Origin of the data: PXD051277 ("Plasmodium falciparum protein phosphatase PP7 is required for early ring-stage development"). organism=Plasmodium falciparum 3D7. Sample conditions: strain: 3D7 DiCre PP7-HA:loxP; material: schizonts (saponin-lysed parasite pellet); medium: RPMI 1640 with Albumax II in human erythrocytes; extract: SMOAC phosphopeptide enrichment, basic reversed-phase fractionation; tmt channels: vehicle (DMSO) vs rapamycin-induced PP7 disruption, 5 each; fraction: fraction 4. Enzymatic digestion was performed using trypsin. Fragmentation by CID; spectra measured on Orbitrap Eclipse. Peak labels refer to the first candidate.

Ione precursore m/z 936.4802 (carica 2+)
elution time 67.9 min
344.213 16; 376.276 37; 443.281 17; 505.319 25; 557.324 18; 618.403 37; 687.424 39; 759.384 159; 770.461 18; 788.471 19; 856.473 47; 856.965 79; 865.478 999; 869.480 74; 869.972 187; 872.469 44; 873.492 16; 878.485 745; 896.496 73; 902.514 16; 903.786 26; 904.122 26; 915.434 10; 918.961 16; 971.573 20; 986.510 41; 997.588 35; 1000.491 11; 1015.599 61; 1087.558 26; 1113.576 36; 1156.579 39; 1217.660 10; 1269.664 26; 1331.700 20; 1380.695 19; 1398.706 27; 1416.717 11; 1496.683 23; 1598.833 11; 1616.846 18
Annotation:
376.276 y1
505.319 y2
618.403 y3
1000.491 y6
1113.576 y7
344.213 b1
443.281 b2
557.324 b3
759.384 b5
872.469 b6
986.510 b7
1087.558 b8
1496.683 b11
687.424 y4-H3PO4
788.471 y5-H3PO4
902.514 y6-H3PO4
1015.599 y7-H3PO4
1217.660 y9-H3PO4
1331.700 y10-H3PO4
1156.579 b9-H3PO4
1269.664 b10-H3PO4
1398.706 b11-H3PO4
Best match: (tmt)-NVNSDINTS(ph)IEK(tmt)
Confidence: 99%
Modified residues: a TMT 6/10/11-plex tag on the N-terminus, phosphorylation on S9 and a TMT 6/10/11-plex tag on K12; Elemental formula: C70[13C]8H133N18[15N]2O30P; Intensity explained: 23%; Protein: CSC1-like protein, putative (PF3D7_1250200, Q8I4T2); Taxon: Plasmodium falciparum; Observed mass: 1870.946 Da